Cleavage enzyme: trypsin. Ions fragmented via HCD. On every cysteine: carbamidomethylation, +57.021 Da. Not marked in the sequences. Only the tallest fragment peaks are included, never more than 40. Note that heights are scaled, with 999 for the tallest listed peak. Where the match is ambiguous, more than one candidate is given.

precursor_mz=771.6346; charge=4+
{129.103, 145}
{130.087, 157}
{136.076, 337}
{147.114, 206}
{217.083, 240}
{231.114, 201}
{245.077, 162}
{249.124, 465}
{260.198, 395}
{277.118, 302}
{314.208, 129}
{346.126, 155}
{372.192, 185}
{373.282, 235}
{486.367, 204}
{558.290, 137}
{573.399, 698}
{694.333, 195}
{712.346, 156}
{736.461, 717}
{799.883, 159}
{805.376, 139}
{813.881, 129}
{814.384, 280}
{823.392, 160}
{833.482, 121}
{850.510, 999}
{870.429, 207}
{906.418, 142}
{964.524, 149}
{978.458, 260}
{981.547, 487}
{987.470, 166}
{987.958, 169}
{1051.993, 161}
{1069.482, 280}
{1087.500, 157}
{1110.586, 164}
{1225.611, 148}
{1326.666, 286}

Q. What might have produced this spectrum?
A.
#1 EFIANHPDYKQDSVITDEMNYSLILK	99%

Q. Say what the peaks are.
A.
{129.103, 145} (y1-18)
{130.087, 157} (y1-17)
{136.076, 337} (Y immonium)
{147.114, 206} (y1)
{217.083, 240} (internal TD)
{231.114, 201} (unknown)
{245.077, 162} (internal DE)
{249.124, 465} (a2)
{260.198, 395} (y2)
{277.118, 302} (b2)
{314.208, 129} (internal VIT)
{346.126, 155} (internal TDE)
{372.192, 185} (b3-18)
{373.282, 235} (y3)
{486.367, 204} (y4)
{558.290, 137} (unknown)
{573.399, 698} (y5)
{694.333, 195} (b6-18)
{712.346, 156} (b6)
{736.461, 717} (y6)
{799.883, 159} (unknown)
{805.376, 139} (unknown)
{813.881, 129} (b14-18^2)
{814.384, 280} (b14-17^2)
{823.392, 160} (unknown)
{833.482, 121} (y7-17)
{850.510, 999} (y7)
{870.429, 207} (b15-18^2)
{906.418, 142} (b8-18)
{964.524, 149} (y8-17)
{978.458, 260} (b17-18^2)
{981.547, 487} (y8)
{987.470, 166} (b17^2)
{987.958, 169} (unknown)
{1051.993, 161} (b18^2)
{1069.482, 280} (b9-18)
{1087.500, 157} (unknown)
{1110.586, 164} (y9)
{1225.611, 148} (y10)
{1326.666, 286} (y11)

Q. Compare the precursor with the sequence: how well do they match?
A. m/z calculated: 771.6312. Resulting error: +4.4 ppm.

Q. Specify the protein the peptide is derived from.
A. Glutamate--cysteine ligase catalytic subunit (GCLC, P48506), residues 579 to 604.

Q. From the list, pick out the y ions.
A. y1, y2, y3, y4, y5, y6, y7, y8, y9, y10 and y11.

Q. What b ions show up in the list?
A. b2, b6, b17 and b18.